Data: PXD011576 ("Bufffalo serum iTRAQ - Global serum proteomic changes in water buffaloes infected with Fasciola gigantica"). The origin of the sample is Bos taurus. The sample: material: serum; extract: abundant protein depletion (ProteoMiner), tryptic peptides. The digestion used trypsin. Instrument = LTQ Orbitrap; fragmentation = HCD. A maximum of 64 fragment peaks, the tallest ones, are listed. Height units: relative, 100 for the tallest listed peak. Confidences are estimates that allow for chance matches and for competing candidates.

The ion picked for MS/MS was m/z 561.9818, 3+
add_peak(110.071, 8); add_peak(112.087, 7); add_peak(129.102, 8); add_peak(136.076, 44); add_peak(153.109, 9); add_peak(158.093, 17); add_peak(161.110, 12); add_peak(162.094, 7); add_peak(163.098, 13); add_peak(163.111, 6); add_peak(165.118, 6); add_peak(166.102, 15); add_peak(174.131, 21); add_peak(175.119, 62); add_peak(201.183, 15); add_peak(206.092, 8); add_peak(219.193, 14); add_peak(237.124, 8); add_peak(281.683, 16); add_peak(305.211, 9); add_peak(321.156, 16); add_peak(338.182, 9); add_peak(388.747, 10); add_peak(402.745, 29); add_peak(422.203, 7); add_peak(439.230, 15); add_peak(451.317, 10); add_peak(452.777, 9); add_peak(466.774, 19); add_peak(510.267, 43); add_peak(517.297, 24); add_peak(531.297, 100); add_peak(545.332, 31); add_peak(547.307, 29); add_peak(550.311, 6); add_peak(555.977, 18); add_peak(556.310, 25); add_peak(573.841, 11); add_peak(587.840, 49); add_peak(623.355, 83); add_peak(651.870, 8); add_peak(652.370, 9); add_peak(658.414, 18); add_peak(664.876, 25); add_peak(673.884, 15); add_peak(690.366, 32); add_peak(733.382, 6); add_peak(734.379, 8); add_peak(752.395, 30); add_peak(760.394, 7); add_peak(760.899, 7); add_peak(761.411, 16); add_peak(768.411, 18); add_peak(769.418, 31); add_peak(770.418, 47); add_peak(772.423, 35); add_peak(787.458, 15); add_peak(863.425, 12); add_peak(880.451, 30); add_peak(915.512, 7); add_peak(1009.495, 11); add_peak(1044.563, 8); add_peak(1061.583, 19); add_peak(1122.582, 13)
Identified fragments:
ion	m/z
imm(R-NH3)	112.087
imm(Y)	136.076
y1-NH3	158.093
y1	175.119
b2++	281.683
cleaved tag	305.211
y2-NH3	321.156
y2	338.182
b4++	402.745
y3-NH3	422.203
y3	439.230
b5++	466.774
y4	510.267
b6++	531.297
b2-NH3	545.332
p-H2O+++	555.977
p-NH3+++	556.310
b7++	587.840
y5	623.355
b3-NH3	658.414
b9-H2O++	664.876
b9++	673.884
y6-H2O	734.379
y6	752.395
b4-NH3	787.458
y7-NH3	863.425
y7	880.451
b5-NH3	915.512
y8	1009.495
b6-NH3	1044.563
b6	1061.583
y9	1122.582
Matches:
1) [iTRAQ8plex]-TRLEQEIATYR (near certain, 99%)
Modified residues: an iTRAQ 8-plex tag on the N-terminus
Molecular formula: C66[13C]7H122N21[15N]O23
Share of listed intensity explained: 64%
Measured neutral mass: 1682.924 Da
Residues whose order the peaks leave open: T1-R2